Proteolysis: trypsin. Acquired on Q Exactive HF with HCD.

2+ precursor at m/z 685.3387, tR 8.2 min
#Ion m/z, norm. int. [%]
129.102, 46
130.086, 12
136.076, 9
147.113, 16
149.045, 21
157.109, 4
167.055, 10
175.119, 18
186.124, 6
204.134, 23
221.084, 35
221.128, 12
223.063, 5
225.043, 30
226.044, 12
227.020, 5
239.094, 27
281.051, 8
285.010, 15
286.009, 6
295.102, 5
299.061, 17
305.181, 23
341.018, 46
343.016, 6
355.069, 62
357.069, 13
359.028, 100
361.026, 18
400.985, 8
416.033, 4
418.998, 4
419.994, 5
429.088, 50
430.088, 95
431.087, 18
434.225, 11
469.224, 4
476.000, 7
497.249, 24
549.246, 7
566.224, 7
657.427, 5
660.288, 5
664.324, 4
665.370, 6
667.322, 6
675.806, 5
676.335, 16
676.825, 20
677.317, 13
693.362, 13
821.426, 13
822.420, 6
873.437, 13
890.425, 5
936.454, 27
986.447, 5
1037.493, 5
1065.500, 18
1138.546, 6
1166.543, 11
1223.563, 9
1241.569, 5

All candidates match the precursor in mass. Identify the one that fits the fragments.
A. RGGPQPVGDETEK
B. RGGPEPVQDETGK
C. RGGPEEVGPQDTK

The answer is B. The number of matched b and y ions is 3 for A, 14 for B and 4 for C.

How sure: 99%
Explained peaks:
m/z 129.102: y1-H2O
m/z 936.454: b9
m/z 497.249: b5
m/z 204.134: y2
m/z 305.181: y3
m/z 676.825: parent-NH3++
m/z 1065.500: b10
m/z 147.113: y1
m/z 676.335: parent-H2O++
m/z 677.317: y6
m/z 873.437: y8
m/z 693.362: b7
m/z 821.426: b8
m/z 130.086: y1-NH3
m/z 434.225: y4
m/z 1166.543: b11
m/z 1223.563: b12
m/z 549.246: y5
m/z 186.124: y2-H2O
m/z 665.370: a7
m/z 1138.546: y11-H2O
m/z 660.288: y6-NH3